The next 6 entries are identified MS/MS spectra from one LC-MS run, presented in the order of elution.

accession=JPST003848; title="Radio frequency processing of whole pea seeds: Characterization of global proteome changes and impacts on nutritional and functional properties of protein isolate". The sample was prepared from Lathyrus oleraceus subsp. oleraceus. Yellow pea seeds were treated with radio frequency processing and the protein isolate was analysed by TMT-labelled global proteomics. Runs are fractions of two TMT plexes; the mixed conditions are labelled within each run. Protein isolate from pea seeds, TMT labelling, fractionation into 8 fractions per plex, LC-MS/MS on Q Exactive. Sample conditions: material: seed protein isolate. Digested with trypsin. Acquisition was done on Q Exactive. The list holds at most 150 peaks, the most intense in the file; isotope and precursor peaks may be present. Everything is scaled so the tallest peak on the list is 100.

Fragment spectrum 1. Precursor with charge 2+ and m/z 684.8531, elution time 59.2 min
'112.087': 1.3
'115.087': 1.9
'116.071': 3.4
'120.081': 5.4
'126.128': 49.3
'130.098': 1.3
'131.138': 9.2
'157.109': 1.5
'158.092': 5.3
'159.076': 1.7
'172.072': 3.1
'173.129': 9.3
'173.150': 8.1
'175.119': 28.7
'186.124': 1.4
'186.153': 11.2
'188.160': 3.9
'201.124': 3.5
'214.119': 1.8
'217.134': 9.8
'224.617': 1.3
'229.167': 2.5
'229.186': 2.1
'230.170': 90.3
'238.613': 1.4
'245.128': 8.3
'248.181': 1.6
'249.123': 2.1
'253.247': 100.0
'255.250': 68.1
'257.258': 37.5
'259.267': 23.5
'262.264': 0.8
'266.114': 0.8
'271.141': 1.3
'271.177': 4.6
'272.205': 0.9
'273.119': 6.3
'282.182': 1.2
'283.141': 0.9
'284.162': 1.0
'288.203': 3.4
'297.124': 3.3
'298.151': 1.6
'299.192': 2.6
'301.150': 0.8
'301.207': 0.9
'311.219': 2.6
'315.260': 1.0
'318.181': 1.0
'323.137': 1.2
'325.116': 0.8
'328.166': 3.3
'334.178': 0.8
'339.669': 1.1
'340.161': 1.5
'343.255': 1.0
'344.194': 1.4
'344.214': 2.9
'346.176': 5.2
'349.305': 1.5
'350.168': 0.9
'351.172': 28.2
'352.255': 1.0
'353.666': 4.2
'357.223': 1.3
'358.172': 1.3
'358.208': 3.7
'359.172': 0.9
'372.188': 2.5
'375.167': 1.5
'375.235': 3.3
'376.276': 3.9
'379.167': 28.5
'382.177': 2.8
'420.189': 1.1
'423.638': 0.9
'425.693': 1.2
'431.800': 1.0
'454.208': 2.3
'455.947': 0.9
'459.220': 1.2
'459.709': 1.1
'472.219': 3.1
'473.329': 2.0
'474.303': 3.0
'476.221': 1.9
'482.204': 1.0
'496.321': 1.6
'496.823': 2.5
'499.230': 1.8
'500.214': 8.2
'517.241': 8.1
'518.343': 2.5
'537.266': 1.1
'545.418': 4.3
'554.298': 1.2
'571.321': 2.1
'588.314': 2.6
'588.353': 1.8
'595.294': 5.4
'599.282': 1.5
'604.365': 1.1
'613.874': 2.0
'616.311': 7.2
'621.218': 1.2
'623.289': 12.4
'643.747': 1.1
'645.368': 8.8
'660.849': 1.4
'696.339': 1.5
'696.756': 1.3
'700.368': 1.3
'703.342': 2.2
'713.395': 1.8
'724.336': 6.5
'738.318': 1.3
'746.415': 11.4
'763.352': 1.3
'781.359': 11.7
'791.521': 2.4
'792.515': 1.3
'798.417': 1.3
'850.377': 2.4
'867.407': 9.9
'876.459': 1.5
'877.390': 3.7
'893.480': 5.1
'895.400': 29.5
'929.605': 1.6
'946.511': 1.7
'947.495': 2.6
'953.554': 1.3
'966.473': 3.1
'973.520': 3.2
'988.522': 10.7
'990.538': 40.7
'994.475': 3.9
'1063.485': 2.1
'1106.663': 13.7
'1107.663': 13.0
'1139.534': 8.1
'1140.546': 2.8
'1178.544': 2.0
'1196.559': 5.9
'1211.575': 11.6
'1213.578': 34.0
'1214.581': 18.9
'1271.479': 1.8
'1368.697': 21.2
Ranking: {"[+229.1629]-C[+45.9877]PFTGNVSIR": "90%"}
Fragment annotation: R-NH3 immonium = 112.087 | F immonium = 120.081 | reporter ion = 126.128 | reporter ion = 131.138 | y1-H2O = 157.109 | y1-NH3 = 158.092 | y1 = 175.119 | tag ion = 230.170 | GNV internal = 271.141 | y2-NH3 = 271.177 | TGN internal = 273.119 | NVS-H2O internal = 283.141 | y2 = 288.203 | NVS internal = 301.150 | PFT-H2O internal = 328.166 | PFT internal = 346.176 | a1 = 351.172 | y3-H2O = 357.223 | GNVS internal = 358.172 | y3-NH3 = 358.208 | TGNV internal = 372.188 | y3 = 375.235 | b1 = 379.167 | FTGN internal = 420.189 | y4 = 474.303 | b2 = 476.221 | PFTGN internal = 517.241 | y5-NH3 = 571.321 | y5 = 588.353 | a3 = 595.294 | PFTGNV internal = 616.311 | b3 = 623.289 | y6 = 645.368 | a4 = 696.339 | b4 = 724.336 | y7 = 746.415 | b5-H2O = 763.352 | b5 = 781.359 | a6 = 867.407 | y8-NH3 = 876.459 | b6-H2O = 877.390 | y8 = 893.480 | b6 = 895.400 | a7 = 966.473 | y9-NH3 = 973.520 | y9 = 990.538 | b7 = 994.475 | b8-H2O = 1063.485 | precursor = 1368.697

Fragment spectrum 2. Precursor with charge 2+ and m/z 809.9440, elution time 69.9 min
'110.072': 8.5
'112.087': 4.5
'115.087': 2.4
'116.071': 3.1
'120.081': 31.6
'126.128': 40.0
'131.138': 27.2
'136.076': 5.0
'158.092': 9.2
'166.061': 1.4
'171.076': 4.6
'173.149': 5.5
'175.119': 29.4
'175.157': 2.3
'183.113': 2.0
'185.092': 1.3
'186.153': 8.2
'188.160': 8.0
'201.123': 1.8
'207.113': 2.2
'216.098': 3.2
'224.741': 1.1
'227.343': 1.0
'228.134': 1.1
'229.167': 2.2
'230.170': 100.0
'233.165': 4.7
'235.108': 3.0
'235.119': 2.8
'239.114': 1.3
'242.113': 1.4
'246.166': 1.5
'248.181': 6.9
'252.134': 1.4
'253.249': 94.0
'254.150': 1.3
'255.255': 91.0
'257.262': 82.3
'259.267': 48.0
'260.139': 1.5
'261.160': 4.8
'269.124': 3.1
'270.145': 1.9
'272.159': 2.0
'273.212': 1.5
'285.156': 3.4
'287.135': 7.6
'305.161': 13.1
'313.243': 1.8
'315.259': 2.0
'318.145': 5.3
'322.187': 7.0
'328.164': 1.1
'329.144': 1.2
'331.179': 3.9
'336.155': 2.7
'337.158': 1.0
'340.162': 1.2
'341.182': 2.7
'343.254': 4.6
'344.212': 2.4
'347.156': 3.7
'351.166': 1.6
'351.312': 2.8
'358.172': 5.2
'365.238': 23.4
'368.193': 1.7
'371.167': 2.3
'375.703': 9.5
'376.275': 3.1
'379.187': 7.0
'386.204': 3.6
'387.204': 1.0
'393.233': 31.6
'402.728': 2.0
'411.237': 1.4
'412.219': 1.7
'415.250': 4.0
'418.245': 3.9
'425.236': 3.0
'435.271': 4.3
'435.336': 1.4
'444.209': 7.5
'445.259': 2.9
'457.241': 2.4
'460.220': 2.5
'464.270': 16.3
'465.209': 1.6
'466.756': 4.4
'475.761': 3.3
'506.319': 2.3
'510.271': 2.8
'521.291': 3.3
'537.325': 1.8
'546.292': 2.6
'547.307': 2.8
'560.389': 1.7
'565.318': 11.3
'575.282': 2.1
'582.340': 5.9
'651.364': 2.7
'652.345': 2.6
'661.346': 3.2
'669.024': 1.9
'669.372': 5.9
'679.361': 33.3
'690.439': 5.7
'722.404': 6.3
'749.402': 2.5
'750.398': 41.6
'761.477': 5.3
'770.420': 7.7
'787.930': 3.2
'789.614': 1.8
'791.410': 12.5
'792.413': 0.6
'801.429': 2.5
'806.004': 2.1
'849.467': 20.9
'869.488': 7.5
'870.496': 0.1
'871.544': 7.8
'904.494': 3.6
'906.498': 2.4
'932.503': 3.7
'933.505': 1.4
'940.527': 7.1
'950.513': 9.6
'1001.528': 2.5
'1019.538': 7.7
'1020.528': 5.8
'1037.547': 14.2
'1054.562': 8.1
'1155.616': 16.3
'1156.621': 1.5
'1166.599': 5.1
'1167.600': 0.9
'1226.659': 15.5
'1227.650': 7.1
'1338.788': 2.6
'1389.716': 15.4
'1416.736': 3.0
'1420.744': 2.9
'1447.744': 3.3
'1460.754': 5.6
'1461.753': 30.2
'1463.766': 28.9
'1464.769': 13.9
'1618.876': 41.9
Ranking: {"(tmt)-YATNAVTSFIFR": "99%"}
PTMs: a TMT 6/10/11-plex tag on the N-terminus; Formula: C73[13C]4H116N17[15N]O20; Monoisotopic mass: 1617.8718 Da; Bond coverage: 11 of 11; Protein match: Aspartyl aminopeptidase (KIW84_054054, A0A9D4WUR9)
Fragment annotation: R-NH3 immonium = 112.087 | F immonium = 120.081 | reporter ion = 126.128 | reporter ion = 131.138 | Y immonium = 136.076 | y1-NH3 = 158.092 | y1 = 175.119 | tag ion = 230.170 | AVT-H2O internal = 254.150 | ATN-H2O internal = 269.124 | AVT internal = 272.159 | NAV internal = 285.156 | ATN internal = 287.135 | y2-NH3 = 305.161 | TSF-H2O internal = 318.145 | y2 = 322.187 | TSF internal = 336.155 | TSF internal 13C = 337.158 | ATNA internal = 358.172 | a1 = 365.238 | TNAV internal = 386.204 | TNAV internal 13C = 387.204 | b1 = 393.233 | y3-NH3 = 418.245 | y3 = 435.271 | b2 = 464.270 | a3 = 537.325 | b3-H2O = 547.307 | b3 = 565.318 | y4 = 582.340 | y5-H2O = 651.364 | y5-NH3 = 652.345 | b4-H2O = 661.346 | y5 = 669.372 | b4 = 679.361 | a5 = 722.404 | b5 = 750.398 | y6 = 770.420 | precursor-NH3++ = 801.429 | b6 = 849.467 | y7 = 869.488 | y7 13C = 870.496 | b7-H2O = 932.503 | b7-H2O 13C = 933.505 | y8 = 940.527 | b7 = 950.513 | b8-H2O = 1019.538 | b8-NH3 = 1020.528 | b8 = 1037.547 | y9 = 1054.562 | y10 = 1155.616 | y10 13C = 1156.621 | b9-H2O = 1166.599 | b9-H2O 13C = 1167.600 | y11 = 1226.659 | precursor = 1618.876

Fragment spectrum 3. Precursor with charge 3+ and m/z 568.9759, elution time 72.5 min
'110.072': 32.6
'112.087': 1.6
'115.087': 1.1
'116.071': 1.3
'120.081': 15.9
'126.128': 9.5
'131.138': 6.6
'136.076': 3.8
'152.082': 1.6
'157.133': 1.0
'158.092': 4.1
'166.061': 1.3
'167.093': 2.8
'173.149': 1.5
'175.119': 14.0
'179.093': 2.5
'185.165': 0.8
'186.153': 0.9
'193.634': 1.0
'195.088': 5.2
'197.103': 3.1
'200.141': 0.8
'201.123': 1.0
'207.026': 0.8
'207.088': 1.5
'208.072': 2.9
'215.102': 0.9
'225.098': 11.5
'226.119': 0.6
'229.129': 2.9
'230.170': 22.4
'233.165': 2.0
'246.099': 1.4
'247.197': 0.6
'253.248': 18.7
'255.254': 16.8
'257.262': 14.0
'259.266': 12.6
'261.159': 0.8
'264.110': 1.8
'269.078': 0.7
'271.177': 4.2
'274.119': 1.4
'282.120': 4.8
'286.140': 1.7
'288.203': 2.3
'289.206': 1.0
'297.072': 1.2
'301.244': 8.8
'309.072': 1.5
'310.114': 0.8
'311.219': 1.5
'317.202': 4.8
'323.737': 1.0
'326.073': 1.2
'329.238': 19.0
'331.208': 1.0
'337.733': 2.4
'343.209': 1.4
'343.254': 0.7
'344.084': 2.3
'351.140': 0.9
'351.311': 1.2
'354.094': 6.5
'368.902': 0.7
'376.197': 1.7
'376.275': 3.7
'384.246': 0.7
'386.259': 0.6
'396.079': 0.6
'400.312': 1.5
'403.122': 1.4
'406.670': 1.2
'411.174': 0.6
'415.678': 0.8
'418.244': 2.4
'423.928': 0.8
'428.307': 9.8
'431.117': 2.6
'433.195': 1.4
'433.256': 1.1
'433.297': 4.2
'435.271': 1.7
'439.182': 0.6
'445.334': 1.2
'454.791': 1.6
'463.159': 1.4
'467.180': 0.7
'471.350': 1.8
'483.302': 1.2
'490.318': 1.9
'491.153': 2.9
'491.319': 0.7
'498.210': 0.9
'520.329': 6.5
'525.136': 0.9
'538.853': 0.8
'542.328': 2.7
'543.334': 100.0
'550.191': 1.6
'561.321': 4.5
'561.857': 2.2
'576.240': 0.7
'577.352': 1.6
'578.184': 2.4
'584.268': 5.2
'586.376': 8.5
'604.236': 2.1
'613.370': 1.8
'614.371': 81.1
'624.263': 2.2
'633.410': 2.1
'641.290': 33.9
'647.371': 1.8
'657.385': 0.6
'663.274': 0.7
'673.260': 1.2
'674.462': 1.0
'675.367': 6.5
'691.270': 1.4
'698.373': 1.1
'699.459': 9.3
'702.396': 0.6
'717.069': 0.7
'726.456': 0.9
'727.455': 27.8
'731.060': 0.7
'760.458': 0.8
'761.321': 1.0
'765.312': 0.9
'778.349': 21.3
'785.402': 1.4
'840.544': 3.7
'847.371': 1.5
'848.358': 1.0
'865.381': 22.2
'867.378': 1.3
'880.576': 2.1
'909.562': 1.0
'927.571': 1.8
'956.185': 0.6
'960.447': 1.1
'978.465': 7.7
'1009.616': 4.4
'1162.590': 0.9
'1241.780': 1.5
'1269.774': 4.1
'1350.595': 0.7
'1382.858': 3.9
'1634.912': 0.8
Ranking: {"[+229.1629]-VVDAIISHGC[+45.9877]FLR": "90%"}
Fragment annotation: H immonium = 110.072 | R-NH3 immonium = 112.087 | F immonium = 120.081 | reporter ion = 126.128 | reporter ion = 131.138 | y1-NH3 = 158.092 | HG-CO internal = 167.093 | y1 = 175.119 | HG internal = 195.088 | SH-CO internal = 197.103 | IS internal = 201.123 | GC[+45.9877] internal = 207.026 | SH-H2O internal = 207.088 | VD internal = 215.102 | SH internal = 225.098 | tag ion = 230.170 | FL-CO internal = 233.165 | FL internal = 261.159 | SHG-H2O internal = 264.110 | C[+45.9877]F-CO internal = 269.078 | y2-NH3 = 271.177 | SHG internal = 282.120 | VDA internal = 286.140 | y2 = 288.203 | y2 13C = 289.206 | C[+45.9877]F internal = 297.072 | a1 = 301.244 | b1 = 329.238 | HGC[+45.9877] internal = 344.084 | GC[+45.9877]F internal = 354.094 | a2 = 400.312 | y3-NH3 = 418.244 | b2 = 428.307 | SHGC[+45.9877] internal = 431.117 | y7++ = 433.195 | y3 = 435.271 | GC[+45.9877]FL internal = 467.180 | HGC[+45.9877]F internal = 491.153 | b3 = 543.334 | y4 = 584.268 | a4 = 586.376 | b4 = 614.371 | y5-NH3 = 624.263 | y5 = 641.290 | a5 = 699.459 | b5 = 727.455 | y6-NH3 = 761.321 | y6 = 778.349 | b6 = 840.544 | y7-H2O = 847.371 | y7-NH3 = 848.358 | y7 = 865.381 | b7-H2O = 909.562 | b7 = 927.571 | y8-H2O = 960.447 | y8 = 978.465 | y10 = 1162.590

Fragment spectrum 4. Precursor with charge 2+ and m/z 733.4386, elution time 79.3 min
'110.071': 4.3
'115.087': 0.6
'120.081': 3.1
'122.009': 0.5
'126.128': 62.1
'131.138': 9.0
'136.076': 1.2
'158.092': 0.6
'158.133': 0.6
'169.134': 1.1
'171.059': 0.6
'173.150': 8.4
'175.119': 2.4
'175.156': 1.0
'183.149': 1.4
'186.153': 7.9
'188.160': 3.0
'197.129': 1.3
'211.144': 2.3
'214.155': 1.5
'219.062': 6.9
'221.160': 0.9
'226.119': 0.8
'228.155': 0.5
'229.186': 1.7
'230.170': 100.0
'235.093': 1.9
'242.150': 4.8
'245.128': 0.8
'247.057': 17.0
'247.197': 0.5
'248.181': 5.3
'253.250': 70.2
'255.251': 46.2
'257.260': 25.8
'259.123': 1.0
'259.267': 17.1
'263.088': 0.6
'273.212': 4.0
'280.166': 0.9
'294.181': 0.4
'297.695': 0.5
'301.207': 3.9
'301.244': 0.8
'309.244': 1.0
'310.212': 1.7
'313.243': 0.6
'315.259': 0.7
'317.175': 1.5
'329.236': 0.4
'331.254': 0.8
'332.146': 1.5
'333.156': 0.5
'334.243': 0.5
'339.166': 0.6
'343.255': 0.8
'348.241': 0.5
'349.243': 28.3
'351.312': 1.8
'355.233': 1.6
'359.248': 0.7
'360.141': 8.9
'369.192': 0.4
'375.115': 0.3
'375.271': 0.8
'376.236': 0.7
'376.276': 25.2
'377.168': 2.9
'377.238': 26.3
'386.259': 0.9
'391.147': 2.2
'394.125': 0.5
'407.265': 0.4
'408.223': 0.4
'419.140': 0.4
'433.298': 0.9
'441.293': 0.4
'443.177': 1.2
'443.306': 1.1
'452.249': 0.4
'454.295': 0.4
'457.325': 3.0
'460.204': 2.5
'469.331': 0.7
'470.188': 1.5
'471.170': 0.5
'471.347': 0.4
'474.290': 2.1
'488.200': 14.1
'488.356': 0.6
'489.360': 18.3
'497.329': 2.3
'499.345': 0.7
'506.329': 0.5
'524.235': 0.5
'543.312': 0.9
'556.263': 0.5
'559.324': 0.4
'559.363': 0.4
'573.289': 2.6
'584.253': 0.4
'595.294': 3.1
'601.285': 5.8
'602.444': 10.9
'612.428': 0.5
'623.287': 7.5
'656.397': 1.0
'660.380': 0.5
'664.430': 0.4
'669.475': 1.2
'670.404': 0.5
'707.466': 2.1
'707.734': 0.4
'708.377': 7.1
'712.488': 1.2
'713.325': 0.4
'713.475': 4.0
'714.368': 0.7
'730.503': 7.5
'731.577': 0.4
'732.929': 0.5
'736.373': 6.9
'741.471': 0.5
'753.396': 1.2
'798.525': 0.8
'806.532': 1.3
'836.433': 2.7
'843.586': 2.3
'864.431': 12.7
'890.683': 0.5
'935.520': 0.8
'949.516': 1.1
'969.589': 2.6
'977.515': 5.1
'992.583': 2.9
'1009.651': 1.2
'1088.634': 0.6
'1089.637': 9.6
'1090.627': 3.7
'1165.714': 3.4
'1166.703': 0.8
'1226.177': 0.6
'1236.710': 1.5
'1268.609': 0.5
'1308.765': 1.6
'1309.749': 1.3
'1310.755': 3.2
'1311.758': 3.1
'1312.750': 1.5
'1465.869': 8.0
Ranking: {"[+229.1629]-FPC[+45.9877]IQIIK[+229.1629]": "90%"}
Fragment annotation: F immonium = 120.081 | reporter ion = 126.128 | reporter ion = 131.138 | tag ion = 230.170 | a1 = 349.243 | IQI internal = 355.233 | y1-NH3 = 359.248 | PC[+45.9877]I internal = 360.141 | y1 = 376.276 | b1 = 377.238 | C[+45.9877]IQ internal = 391.147 | y2-H2O = 471.347 | b2 = 474.290 | PC[+45.9877]IQ internal = 488.200 | y2 = 489.360 | a3 = 595.294 | PC[+45.9877]IQI internal = 601.285 | y3 = 602.444 | b3 = 623.287 | a4 = 708.377 | y4-H2O = 712.488 | y4-NH3 = 713.475 | PC[+45.9877]IQII internal = 714.368 | y4 = 730.503 | b4 = 736.373 | a5 = 836.433 | y5 = 843.586 | b5 = 864.431 | a6 = 949.516 | b6 = 977.515 | y6 = 992.583 | y7 = 1089.637 | precursor = 1465.869

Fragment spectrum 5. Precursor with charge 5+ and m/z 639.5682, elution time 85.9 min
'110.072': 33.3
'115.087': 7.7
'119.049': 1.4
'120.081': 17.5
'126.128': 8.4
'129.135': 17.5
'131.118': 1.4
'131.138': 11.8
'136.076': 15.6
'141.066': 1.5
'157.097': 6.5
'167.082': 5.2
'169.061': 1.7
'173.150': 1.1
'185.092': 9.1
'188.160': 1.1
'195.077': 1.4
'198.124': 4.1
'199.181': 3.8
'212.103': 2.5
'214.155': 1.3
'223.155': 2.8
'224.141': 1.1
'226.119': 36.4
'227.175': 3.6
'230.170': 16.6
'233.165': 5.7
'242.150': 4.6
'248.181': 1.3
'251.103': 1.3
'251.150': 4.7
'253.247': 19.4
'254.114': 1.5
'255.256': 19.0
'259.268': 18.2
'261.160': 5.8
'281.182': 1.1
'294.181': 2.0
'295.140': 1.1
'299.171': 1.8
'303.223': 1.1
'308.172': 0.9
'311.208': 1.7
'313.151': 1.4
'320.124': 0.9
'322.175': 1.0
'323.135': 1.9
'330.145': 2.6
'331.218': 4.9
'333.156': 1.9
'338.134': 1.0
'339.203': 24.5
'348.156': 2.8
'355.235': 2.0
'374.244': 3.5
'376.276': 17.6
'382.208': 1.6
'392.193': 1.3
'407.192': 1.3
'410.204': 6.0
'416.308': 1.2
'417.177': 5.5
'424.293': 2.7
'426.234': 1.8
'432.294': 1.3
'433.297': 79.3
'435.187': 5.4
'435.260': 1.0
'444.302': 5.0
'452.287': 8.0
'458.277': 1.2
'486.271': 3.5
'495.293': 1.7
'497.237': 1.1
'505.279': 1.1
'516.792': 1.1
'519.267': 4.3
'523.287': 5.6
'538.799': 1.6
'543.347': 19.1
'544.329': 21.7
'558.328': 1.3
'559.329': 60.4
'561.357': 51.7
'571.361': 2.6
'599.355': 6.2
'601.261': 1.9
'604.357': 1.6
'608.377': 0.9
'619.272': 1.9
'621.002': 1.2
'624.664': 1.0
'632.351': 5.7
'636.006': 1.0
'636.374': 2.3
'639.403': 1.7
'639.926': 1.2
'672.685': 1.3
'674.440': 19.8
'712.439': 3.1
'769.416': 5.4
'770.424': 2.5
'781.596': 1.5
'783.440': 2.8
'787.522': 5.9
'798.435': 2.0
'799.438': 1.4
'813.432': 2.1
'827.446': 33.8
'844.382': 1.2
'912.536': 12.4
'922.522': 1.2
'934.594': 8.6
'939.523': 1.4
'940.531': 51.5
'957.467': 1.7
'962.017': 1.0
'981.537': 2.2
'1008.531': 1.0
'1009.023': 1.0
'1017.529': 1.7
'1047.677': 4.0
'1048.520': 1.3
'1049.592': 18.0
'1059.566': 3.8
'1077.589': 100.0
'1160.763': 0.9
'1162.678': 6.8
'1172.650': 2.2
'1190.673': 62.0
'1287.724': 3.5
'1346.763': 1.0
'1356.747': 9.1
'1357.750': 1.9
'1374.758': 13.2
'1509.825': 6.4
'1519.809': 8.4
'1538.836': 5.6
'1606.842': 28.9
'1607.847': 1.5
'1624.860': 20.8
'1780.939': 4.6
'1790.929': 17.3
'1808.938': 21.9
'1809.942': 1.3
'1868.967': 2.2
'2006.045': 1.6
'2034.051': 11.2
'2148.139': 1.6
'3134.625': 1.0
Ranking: {"(tmt)-TIDPNGLHLPSYSPSPQLIFIIQGK(tmt)": "99%"}
PTMs: a TMT 6/10/11-plex tag on the N-terminus and a TMT 6/10/11-plex tag on K25; Formula: C143[13C]8H239N33[15N]2O40; Monoisotopic mass: 3192.7953 Da; Bond coverage: 20 of 24
Fragment annotation: H immonium = 110.072 | F immonium = 120.081 | reporter ion = 126.128 | reporter ion = 129.135 | reporter ion = 131.138 | Y immonium = 136.076 | PS-CO internal = 157.097 | PS-H2O internal = 167.082 | PS internal = 185.092 | PQ-CO internal = 198.124 | LI-CO internal = 199.181 | PN internal = 212.103 | QL-CO internal = 214.155 | LH-CO internal = 223.155 | PQ internal = 226.119 | LI internal = 227.175 | tag ion = 230.170 | IF-CO internal = 233.165 | QL internal = 242.150 | SY internal = 251.103 | LH internal = 251.150 | IF internal = 261.160 | y3++ = 281.182 | SPQ-H2O internal = 295.140 | IQG internal = 299.171 | a1 = 303.223 | GLH internal = 308.172 | SPQ internal = 313.151 | SYS-H2O internal = 320.124 | PSY-H2O internal = 330.145 | b1 = 331.218 | SYS internal = 338.134 | PQL internal = 339.203 | PSY internal = 348.156 | QLI internal = 355.235 | LIF internal = 374.244 | y1 = 376.276 | PNGL internal = 382.208 | PSPQ internal = 410.204 | a2 = 416.308 | SPQL internal = 426.234 | y2 = 433.297 | PSYS internal = 435.187 | b2 = 444.302 | PQLI internal = 452.287 | PNGLH internal = 519.267 | PSPQL internal = 523.287 | y3-H2O = 543.347 | y3-NH3 = 544.329 | b3 = 559.329 | y3 = 561.357 | PQLIF internal = 599.355 | PSYSPS internal = 619.272 | PNGLHL internal = 632.351 | PSPQLI internal = 636.374 | y4 = 674.440 | PQLIFI internal = 712.439 | b12++ = 769.416 | y5 = 787.522 | b6 = 827.446 | a7 = 912.536 | b7-H2O = 922.522 | y6 = 934.594 | b7 = 940.531 | b17-H2O++ = 1008.531 | b17++ = 1017.529 | y7 = 1047.677 | a8 = 1049.592 | b8 = 1077.589 | y8 = 1160.763 | a9 = 1162.678 | b9 = 1190.673 | b10 = 1287.724 | a11 = 1346.763 | b11-H2O = 1356.747 | b11-H2O 13C = 1357.750 | b11 = 1374.758 | b12-H2O = 1519.809 | b13-H2O = 1606.842 | b13-H2O 13C = 1607.847 | b13 = 1624.860 | a15 = 1780.939 | b15-H2O = 1790.929 | b15 = 1808.938 | b15 13C = 1809.942 | a17 = 2006.045 | b17 = 2034.051

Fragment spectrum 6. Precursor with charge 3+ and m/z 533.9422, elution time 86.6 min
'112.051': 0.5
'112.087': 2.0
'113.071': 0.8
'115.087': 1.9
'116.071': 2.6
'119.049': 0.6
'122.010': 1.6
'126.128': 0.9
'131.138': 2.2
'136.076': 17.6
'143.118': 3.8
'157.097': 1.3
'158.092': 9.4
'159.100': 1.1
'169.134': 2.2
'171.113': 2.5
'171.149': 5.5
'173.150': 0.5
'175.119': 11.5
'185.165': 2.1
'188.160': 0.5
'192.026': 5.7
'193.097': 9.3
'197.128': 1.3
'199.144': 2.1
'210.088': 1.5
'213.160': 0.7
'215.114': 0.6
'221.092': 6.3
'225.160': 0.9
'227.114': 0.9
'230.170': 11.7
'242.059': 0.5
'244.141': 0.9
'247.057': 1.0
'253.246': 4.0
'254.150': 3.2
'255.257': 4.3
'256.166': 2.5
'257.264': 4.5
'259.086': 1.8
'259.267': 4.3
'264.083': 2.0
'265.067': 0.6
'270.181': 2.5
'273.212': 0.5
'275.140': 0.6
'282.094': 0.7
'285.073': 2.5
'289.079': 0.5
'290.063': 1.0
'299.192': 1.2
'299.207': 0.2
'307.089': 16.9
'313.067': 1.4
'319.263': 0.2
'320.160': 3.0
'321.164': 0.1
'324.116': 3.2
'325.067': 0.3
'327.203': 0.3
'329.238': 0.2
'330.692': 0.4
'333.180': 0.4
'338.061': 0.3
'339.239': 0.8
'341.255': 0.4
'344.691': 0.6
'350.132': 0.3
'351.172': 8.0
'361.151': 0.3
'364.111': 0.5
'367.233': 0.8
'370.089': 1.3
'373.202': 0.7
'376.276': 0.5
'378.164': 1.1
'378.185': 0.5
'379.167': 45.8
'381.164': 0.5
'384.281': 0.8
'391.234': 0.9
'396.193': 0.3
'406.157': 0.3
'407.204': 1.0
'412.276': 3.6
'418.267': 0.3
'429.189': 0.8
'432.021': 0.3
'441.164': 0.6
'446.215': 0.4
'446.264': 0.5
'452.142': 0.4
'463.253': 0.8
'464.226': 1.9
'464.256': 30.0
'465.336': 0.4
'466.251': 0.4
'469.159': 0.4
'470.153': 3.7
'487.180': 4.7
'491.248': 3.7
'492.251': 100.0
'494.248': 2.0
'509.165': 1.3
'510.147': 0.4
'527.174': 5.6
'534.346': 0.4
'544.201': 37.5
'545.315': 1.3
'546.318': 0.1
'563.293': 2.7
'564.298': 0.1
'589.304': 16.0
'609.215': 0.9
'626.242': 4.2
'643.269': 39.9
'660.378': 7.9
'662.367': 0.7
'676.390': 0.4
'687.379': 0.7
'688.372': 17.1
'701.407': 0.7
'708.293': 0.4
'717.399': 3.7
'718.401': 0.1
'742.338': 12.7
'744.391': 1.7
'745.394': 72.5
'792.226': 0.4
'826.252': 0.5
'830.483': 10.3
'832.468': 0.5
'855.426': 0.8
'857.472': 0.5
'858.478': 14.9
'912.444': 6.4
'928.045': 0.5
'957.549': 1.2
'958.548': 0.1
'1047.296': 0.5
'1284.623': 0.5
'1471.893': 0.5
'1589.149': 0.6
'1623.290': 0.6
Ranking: {"[+229.1629]-C[+45.9877]IPVGLVVGYC[+45.9877]R": "90%"}
Fragment annotation: R-NH3 immonium = 112.087 | reporter ion = 126.128 | reporter ion = 131.138 | Y immonium = 136.076 | GL-CO internal = 143.118 | VG internal = 157.097 | y1-NH3 = 158.092 | PV-CO internal = 169.134 | GL internal = 171.113 | VV-CO internal = 171.149 | y1 = 175.119 | LV-CO internal = 185.165 | GY-CO internal = 193.097 | PV internal = 197.128 | VV internal = 199.144 | LV internal = 213.160 | GY internal = 221.092 | tag ion = 230.170 | PVG internal = 254.150 | VVG internal = 256.166 | VGL internal = 270.181 | YC[+45.9877]-CO internal = 285.073 | y2-NH3 = 307.089 | YC[+45.9877] internal = 313.067 | VGY internal = 320.160 | VGY internal 13C = 321.164 | y2 = 324.116 | a1 = 351.172 | IPVG internal = 367.233 | GYC[+45.9877] internal = 370.089 | b1 = 379.167 | a2 = 464.256 | VGYC[+45.9877] internal = 469.159 | y3-NH3 = 470.153 | y3 = 487.180 | b2 = 492.251 | y4-NH3 = 527.174 | y4 = 544.201 | b3 = 589.304 | y5-NH3 = 626.242 | y5 = 643.269 | a4 = 660.378 | b4 = 688.372 | a5 = 717.399 | a5 13C = 718.401 | y6 = 742.338 | b5 = 745.394 | a6 = 830.483 | y7 = 855.426 | b6 = 858.478 | y8 = 912.444 | b7 = 957.549 | b7 13C = 958.548